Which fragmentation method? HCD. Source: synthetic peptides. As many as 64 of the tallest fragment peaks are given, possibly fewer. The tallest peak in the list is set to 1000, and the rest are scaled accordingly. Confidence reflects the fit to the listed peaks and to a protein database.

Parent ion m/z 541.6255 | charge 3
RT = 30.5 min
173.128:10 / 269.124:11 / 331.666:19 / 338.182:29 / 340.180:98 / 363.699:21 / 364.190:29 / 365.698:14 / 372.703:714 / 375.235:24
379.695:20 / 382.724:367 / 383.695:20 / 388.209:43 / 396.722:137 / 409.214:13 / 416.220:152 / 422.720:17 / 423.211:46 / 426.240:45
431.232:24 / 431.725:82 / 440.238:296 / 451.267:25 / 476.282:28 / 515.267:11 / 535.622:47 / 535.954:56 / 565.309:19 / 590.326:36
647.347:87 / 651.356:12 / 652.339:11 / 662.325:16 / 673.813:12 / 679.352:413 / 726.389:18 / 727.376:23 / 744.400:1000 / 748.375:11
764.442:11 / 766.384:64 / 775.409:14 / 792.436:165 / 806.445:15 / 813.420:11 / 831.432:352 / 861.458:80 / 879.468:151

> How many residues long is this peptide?
Its length is 15 residues.

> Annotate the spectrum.
375.235 [y3 +ISR]; 476.282 [y4 +T]; 590.326 [y5 +N]; 647.347 [y6 +G]; 744.400 [y7 +P]; 372.703 [y7(2+)]; 831.432 [y8 +S]; 416.220 [y8(2+)]; 338.182 [b3 +SLH]; 451.267 [b4 +I]; 565.309 [b5 +N]; 679.352 [b6 +N]; 340.180 [b6(2+)]; 792.436 [b7 +I]; 396.722 [b7(2+)]; 879.468 [b8 +S]; 440.238 [b8(2+)]; 726.389 [y7-H2O]; 727.376 [y7-NH3]; 363.699 [y7-H2O(2+)]; 364.190 [y7-NH3(2+)]; 813.420 [y8-H2O]; 662.325 [b6-NH3]; 331.666 [b6-NH3(2+)]; 775.409 [b7-NH3]; 388.209 [b7-NH3(2+)]; 861.458 [b8-H2O]; 431.232 [b8-H2O(2+)]; 431.725 [b8-NH3(2+)]; 173.128 [a2]; 651.356 [a6]; 764.442 [a7]; 535.622 [precursor-H2O(3+)]; 535.954 [precursor-NH3(3+)]; 269.124 [internal-PGN]

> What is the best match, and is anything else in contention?
#1 SLHINNISPGNTISR	near certain, 99%

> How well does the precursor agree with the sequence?
The theoretical value, m/z 541.6251, yields a relative error of +0.6 ppm.